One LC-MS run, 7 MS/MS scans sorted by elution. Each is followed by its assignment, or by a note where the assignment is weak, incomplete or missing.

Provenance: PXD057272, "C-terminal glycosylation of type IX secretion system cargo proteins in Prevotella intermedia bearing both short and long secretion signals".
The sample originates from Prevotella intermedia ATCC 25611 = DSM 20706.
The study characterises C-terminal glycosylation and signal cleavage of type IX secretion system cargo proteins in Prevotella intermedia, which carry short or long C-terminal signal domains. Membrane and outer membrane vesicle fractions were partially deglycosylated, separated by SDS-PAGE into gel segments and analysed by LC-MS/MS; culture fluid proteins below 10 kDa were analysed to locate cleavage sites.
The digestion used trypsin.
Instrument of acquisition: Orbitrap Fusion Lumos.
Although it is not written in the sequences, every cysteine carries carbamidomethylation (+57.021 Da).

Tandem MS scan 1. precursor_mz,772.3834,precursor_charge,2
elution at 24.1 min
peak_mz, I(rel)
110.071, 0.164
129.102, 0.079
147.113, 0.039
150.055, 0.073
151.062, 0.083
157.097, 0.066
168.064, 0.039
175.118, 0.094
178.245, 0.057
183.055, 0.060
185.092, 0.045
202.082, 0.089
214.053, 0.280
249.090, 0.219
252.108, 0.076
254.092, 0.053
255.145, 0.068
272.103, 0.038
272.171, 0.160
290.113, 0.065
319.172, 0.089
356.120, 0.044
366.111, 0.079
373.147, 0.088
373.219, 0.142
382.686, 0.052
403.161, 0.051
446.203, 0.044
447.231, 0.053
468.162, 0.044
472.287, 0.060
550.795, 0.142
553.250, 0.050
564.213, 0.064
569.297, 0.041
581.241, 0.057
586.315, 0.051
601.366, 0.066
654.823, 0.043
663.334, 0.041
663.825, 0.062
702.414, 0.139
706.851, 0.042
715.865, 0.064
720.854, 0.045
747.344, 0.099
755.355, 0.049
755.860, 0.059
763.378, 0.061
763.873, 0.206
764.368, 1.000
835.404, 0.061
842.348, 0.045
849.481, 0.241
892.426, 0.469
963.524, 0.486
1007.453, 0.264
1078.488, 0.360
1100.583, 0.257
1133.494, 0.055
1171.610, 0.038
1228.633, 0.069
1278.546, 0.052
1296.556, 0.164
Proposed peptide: unassigned

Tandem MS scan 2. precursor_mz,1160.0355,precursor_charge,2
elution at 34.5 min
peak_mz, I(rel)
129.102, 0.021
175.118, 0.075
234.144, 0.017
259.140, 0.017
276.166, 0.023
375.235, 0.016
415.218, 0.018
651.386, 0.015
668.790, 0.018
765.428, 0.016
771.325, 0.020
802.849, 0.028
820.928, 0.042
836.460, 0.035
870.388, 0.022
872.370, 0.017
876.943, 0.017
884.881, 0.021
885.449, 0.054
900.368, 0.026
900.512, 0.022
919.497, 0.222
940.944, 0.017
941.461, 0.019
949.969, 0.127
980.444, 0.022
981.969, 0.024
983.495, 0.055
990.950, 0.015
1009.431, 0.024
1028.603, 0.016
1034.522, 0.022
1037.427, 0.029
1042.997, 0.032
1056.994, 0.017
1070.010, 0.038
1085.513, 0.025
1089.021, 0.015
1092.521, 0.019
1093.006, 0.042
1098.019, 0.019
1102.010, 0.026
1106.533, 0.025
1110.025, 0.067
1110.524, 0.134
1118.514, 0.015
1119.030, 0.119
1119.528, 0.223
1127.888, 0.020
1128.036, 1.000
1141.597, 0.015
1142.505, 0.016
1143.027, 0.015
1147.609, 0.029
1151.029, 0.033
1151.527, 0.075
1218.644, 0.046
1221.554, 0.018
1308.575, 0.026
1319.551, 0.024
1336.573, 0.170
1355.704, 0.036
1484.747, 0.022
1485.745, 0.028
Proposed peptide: [+42.0106]-QADEEREHALDM[+15.9949]ANYLVTR (90%)
Interpreted peaks:
175.118  y1
276.166  y2
375.235  y3
651.386  y5
765.428  y6
836.460  y7
983.495  y8
981.969  y16++
771.325  b6
900.368  b7
1037.427  b8
1221.554  b10
1336.573  b11
668.790  b11++
259.140  y2-NH3
919.497  y8-CH4SO
1034.522  y9-CH4SO
1147.609  y10-CH4SO
1218.644  y11-CH4SO
1355.704  y12-CH4SO
1484.747  y13-CH4SO
949.969  y16-CH4SO++
1319.551  b11-NH3
872.370  a7
1009.431  a8
1308.575  a11
1128.036  p-CH4SO++
1151.029  p-H2O++
1151.527  p-NH3++
1485.745  y13-CH4SO M+1

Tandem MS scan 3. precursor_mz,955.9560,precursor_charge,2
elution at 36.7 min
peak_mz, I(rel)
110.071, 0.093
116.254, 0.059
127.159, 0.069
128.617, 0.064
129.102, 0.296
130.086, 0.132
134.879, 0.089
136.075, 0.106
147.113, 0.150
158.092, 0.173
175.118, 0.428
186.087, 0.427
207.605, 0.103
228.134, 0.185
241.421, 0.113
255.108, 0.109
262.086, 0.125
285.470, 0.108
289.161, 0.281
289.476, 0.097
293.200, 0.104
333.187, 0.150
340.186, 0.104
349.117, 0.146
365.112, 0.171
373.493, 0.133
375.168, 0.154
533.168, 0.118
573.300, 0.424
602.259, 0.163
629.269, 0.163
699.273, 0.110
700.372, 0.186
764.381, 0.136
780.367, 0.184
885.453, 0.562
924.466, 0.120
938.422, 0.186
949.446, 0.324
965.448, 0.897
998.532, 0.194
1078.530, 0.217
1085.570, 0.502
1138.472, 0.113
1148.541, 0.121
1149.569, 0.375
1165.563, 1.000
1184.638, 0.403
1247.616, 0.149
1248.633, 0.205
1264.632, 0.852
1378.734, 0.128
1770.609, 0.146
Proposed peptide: NASM[+15.9949]NIVSIGQGGLGM[+31.9898]GTR (35%)
Interpreted peaks:
175.118  y1
333.187  y3
780.367  y8
965.448  y10
1078.530  y11
1165.563  y12
1264.632  y13
186.087  b2
1148.541  y12-NH3
255.108  b3-H2O
629.269  b6-H2O
158.092  a2
228.134  internal-NI
262.086  internal-M[+15.9949]N
349.117  internal-SM[+15.9949]N
375.168  internal-M[+15.9949]NI

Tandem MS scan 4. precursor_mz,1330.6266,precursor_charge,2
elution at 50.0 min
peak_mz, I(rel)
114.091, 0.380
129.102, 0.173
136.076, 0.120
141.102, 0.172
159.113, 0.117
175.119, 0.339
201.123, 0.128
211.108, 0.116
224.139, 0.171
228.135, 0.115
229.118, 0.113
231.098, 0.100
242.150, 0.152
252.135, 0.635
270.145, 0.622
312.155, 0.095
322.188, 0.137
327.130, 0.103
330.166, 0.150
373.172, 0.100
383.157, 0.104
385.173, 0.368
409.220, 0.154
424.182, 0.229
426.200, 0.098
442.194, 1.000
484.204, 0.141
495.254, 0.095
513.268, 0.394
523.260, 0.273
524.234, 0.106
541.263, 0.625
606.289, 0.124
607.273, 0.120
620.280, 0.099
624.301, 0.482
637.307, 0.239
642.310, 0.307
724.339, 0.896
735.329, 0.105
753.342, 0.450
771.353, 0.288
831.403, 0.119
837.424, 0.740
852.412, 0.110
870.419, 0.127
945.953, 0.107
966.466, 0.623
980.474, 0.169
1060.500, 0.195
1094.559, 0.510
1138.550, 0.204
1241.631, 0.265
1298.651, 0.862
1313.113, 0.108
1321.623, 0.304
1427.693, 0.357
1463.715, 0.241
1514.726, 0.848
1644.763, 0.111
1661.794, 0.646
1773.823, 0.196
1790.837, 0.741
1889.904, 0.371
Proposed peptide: [+42.0106]-VQDGVTEVEFSEGFKEISNNSFR (90%)
Interpreted peaks:
175.119  y1
322.188  y2
409.220  y3
523.260  y4
637.307  y5
724.339  y6
837.424  y7
966.466  y8
1094.559  y9
1241.631  y10
1298.651  y11
1427.693  y12
1514.726  y13
1661.794  y14
831.403  y14++
1790.837  y15
1889.904  y16
1060.500  y18++
1138.550  y20++
270.145  b2
385.173  b3
442.194  b4
541.263  b5
642.310  b6
771.353  b7
870.419  b8
620.280  y5-NH3
1644.763  y14-NH3
1773.823  y15-NH3
252.135  b2-H2O
424.182  b4-H2O
524.234  b5-NH3
624.301  b6-H2O
753.342  b7-H2O
852.412  b8-H2O
114.091  a1
242.150  a2
513.268  a5
1321.623  p-H2O++
201.123  internal-VT
211.108  internal-EV-H2O
229.118  internal-EV
231.098  internal-TE
312.155  internal-VTE-H2O
330.166  internal-VTE
373.172  internal-DGVT

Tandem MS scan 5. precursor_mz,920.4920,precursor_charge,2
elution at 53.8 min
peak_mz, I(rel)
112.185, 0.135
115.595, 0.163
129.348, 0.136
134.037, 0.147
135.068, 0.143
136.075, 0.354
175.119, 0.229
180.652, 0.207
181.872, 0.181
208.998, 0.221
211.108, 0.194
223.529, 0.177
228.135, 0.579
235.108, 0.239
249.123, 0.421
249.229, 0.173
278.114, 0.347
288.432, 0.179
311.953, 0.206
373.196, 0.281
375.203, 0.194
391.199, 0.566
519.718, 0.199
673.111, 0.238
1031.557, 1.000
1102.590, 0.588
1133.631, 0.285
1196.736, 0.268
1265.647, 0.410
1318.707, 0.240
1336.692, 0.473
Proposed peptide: INYLAYAP[+15.9949]EIAAVM[+15.9949]LR (35%)
Interpreted peaks:
175.119  y1
1031.557  y9
1102.590  y10
1265.647  y11
1336.692  y12
228.135  b2
391.199  b3
211.108  b2-NH3
235.108  internal-AY
278.114  internal-NY
136.075  immonium Y

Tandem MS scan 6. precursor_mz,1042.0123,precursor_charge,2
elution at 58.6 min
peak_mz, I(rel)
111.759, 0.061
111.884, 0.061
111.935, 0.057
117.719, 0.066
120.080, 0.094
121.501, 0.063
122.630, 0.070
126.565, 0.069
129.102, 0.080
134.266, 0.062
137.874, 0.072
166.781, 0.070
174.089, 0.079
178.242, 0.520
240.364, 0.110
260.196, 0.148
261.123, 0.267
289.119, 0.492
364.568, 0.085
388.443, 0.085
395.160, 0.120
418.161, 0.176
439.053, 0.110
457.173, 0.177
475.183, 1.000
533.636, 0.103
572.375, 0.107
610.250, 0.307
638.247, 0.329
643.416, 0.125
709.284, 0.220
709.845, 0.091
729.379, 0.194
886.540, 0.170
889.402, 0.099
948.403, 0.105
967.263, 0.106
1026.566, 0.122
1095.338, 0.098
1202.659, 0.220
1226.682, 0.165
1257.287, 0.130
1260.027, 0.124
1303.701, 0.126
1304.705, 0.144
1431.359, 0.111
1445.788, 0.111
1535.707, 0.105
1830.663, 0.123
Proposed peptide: [+26.0157]-FDEGYAATGCVATAAAQILK (90%)
Interpreted peaks:
260.196  y2
572.375  y5
643.416  y6
886.540  y9
1202.659  y12
1303.701  y13
1445.788  y15
289.119  b2
418.161  b3
475.183  b4
638.247  b5
709.284  b6
129.102  y1-H2O
457.173  b4-H2O
261.123  a2
610.250  a5
120.080  immonium F
1304.705  y13 M+1

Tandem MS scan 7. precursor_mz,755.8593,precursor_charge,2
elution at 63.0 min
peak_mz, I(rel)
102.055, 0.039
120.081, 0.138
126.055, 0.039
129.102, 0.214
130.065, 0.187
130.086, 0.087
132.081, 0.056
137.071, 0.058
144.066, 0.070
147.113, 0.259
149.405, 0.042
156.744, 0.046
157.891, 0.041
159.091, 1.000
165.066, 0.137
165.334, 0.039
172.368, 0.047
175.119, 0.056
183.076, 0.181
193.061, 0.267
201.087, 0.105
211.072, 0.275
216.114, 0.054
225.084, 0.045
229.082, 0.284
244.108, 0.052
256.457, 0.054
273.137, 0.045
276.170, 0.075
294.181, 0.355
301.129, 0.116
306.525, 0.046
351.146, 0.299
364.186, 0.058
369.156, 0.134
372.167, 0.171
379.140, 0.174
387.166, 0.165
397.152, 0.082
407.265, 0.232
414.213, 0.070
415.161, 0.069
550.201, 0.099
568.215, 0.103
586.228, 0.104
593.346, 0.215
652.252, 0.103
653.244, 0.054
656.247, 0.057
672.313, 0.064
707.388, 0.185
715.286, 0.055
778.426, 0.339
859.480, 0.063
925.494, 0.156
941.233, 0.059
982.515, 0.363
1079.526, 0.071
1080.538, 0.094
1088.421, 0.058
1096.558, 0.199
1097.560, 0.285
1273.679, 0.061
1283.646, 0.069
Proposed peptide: [+42.0106]-EGWNGFANWLFK (75%)
Interpreted peaks:
147.113  y1
294.181  y2
407.265  y3
593.346  y4
707.388  y5
778.426  y6
925.494  y7
982.515  y8
1096.558  y9
229.082  b2
415.161  b3
586.228  b5
129.102  y1-H2O
130.086  y1-NH3
276.170  y2-H2O
1079.526  y9-NH3
211.072  b2-H2O
397.152  b3-H2O
568.215  b5-H2O
715.286  b6-H2O
144.066  a1
201.087  a2
387.166  a3
216.114  internal-GW-CO
244.108  internal-GW
301.129  internal-WN
372.167  internal-ANW
414.213  internal-NWL
102.055  immonium E
120.081  immonium F
159.091  immonium W
1080.538  y9-NH3 M+1